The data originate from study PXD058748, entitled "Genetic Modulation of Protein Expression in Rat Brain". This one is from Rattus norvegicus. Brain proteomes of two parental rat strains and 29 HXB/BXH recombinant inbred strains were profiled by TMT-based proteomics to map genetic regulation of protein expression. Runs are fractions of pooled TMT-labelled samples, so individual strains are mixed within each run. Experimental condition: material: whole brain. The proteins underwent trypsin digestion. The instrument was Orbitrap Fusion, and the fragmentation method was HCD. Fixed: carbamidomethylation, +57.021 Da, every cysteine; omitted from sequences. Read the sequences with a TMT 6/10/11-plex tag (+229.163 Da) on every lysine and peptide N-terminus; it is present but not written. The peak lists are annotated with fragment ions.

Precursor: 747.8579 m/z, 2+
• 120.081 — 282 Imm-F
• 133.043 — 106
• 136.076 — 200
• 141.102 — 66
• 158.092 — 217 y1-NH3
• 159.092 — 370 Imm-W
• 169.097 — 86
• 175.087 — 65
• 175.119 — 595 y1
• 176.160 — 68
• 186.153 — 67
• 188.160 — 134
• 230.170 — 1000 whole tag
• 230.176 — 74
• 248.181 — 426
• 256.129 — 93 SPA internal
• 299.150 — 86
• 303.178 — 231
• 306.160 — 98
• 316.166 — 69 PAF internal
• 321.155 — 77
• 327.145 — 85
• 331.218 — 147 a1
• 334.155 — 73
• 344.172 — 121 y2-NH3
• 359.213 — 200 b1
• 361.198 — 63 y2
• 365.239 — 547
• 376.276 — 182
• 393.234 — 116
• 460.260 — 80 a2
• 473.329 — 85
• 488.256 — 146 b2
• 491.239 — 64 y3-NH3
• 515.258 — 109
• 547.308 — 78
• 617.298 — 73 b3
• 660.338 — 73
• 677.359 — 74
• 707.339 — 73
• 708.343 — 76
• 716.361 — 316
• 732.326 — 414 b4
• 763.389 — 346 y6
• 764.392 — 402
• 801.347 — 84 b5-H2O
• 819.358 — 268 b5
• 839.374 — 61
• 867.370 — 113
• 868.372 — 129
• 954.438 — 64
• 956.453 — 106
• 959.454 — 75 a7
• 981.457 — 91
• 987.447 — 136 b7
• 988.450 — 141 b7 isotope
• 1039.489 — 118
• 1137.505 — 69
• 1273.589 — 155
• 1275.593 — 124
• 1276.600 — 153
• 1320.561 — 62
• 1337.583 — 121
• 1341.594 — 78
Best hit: EEEDSPAFWR [99%]
Modifications: only the fixed ones
Calculated monoisotopic mass: 1493.6990 Da
Error: +1.5 ppm
Bond coverage: 8 of 9
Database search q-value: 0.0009
Protein match: Bis(5'-adenosyl)-triphosphatase (Fhit, Q9JIX3)
Location: 123-132
Measured neutral mass: 1493.701 Da
Order taken from the database: P6-A7